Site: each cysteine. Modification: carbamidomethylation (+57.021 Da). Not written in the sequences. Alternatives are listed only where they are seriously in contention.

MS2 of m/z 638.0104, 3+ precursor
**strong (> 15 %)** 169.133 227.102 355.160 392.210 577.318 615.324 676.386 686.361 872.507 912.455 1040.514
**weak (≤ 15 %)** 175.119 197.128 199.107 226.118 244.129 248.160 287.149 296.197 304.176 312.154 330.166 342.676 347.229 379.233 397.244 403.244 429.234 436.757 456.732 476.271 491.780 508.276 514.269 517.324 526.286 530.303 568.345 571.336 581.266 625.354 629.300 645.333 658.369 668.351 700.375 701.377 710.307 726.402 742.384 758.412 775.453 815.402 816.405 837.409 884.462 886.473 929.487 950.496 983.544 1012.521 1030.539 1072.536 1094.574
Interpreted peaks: 248.16 = y2 +TK | 347.23 = y3 +V | 476.27 = y4 +E | 577.32 = y5 +T | 676.39 = y6 +V | 775.45 = y7 +V | 872.51 = y8 +P | 436.76 = y8++ | 304.18 = b2 +FR | 403.24 = b3 +V | 615.32 = b5 +PD | 686.36 = b6 +A | 392.21 = b7++ +P | 912.46 = b8 +E | 456.73 = b8++ | 1040.51 = b9 +Q | 668.35 = b12++ +PVV | 983.54 = y9-NH3 | 491.78 = y9-H2O++ | 287.15 = b2-NH3 | 658.37 = a6 | 884.46 = a8 | 1012.52 = a9 | 169.13 = internal-VP-CO | 197.13 = internal-VP | 199.11 = internal-PE-CO | 226.12 = internal-QP | 227.10 = internal-PE | 296.20 = internal-PVV | 312.15 = internal-VPD | 330.17 = internal-VTE | 355.16 = internal-PEQ | 397.24 = internal-PVVT | 429.23 = internal-VVTE | 526.29 = internal-PVVTE | 625.35 = internal-PVVTEV
Assignment: FRVPDAPEQPVVTEVTK (confident)
Calculated mass: 1911.0102 Da | Share of listed intensity explained: 79% | From protein: Titin (Ttn, A2ASS6) | Organism: Mus musculus | Observed mass: 1911.009 Da
Another precursor seems to contribute: AATTLDEPIWR, 2+, precursor 636.83. Ions: 175.12 = y1 | 244.13 = b3 | 571.34 = y4 | 700.38 = y5 | 815.40 = y6

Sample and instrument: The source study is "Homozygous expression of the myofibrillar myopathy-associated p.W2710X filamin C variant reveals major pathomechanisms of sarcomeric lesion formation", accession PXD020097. In terms of species, the sample is from Mus musculus. Recorded for this sample: material: soleus muscle fiber sarcoplasm, laser-microdissected; extract: tryptic digest. Proteins were digested with trypsin. Run on Q Exactive.